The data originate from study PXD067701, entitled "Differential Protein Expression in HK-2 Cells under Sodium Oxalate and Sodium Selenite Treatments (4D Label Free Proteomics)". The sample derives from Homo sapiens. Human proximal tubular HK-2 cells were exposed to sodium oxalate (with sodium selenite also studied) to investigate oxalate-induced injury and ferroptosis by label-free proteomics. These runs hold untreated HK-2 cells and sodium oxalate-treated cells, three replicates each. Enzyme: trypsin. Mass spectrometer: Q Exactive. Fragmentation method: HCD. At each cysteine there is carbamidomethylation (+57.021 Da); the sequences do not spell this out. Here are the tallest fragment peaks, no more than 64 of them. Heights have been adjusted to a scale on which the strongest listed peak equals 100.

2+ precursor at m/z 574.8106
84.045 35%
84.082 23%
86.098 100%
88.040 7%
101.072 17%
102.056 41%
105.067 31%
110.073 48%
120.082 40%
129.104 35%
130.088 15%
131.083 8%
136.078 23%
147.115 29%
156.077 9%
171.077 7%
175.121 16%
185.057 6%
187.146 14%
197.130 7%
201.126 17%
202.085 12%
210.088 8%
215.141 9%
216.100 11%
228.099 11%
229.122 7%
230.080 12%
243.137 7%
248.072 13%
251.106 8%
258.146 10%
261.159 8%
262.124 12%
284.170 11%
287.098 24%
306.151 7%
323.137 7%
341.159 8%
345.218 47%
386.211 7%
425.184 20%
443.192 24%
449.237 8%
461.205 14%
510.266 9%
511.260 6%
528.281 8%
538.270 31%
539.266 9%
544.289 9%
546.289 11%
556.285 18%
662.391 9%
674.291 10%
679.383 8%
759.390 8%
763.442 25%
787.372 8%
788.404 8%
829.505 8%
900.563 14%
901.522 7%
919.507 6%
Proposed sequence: DNGVTGFIPTK
Conf.: 0.99
PTMs: none | Elemental formula: C51H81N13O17 | Calculated mass: 1147.5873 Da | Precursor mass error: +16.8 ppm | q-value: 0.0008 | Taxon: Homo sapiens | Measured neutral mass: 1147.607 Da | Cleavage: one end was not made by the enzyme | Residues the ladder does not order: D1-N2, G6-I8, P9-T10
Peak annotations: immonium K-NH3 at 84.082, immonium L/I at 86.098, a1 at 88.040, immonium F at 120.082, y1-H2O at 129.104, y1-NH3 at 130.088, y1 at 147.115, a2 at 202.085, b2 at 230.080, int GVT at 258.146, b3 at 287.098, y3 at 345.218, y6 at 662.391, b7-NH3 at 674.291, y7 at 763.442, b8-NH3 at 787.372, y9-H2O at 901.522